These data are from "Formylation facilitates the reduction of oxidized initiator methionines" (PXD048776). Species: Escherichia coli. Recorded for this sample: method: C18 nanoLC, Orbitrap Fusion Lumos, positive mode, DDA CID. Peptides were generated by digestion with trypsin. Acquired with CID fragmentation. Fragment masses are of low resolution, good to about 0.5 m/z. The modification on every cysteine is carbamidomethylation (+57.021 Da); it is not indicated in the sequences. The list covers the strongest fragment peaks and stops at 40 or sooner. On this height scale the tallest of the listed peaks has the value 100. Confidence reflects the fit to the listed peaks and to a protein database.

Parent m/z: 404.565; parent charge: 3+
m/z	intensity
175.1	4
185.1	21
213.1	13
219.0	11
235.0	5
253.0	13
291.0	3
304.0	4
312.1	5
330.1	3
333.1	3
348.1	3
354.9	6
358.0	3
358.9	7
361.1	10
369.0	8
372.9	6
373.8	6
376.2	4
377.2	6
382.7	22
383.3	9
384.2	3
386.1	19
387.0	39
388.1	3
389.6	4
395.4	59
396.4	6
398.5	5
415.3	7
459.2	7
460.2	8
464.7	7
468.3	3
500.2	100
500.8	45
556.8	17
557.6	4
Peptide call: VLAVIGM(ox)LHDK [99%]
Mods: oxidation on M7 | Formula: C54H94N14O15S | Share of listed intensity explained: 34% | Bond coverage: 4 of 10 | Measured neutral mass: 1210.673 Da | Order not fixed by the main ion series: A3-V4, G6-K11
Peak assignments:
175.1	4	unassigned
185.1	21	a2
213.1	13	b2
219.0	11	unassigned
235.0	5	unassigned
253.0	13	unassigned
291.0	3	unassigned
304.0	4	unassigned
312.1	5	unassigned
330.1	3	unassigned
333.1	3	unassigned
348.1	3	unassigned
354.9	6	unassigned
358.0	3	unassigned
358.9	7	y6^2
361.1	10	unassigned
369.0	8	unassigned
372.9	6	unassigned
373.8	6	unassigned
376.2	4	unassigned
377.2	6	unassigned
382.7	22	unassigned
383.3	9	b4
384.2	3	unassigned
386.1	19	unassigned
387.0	39	unassigned
388.1	3	unassigned
389.6	4	unassigned
395.4	59	unassigned
396.4	6	unassigned
398.5	5	unassigned
415.3	7	y7^2
459.2	7	unassigned
460.2	8	unassigned
464.7	7	unassigned
468.3	3	unassigned
500.2	100	y9^2
500.8	45	unassigned
556.8	17	y10^2
557.6	4	unassigned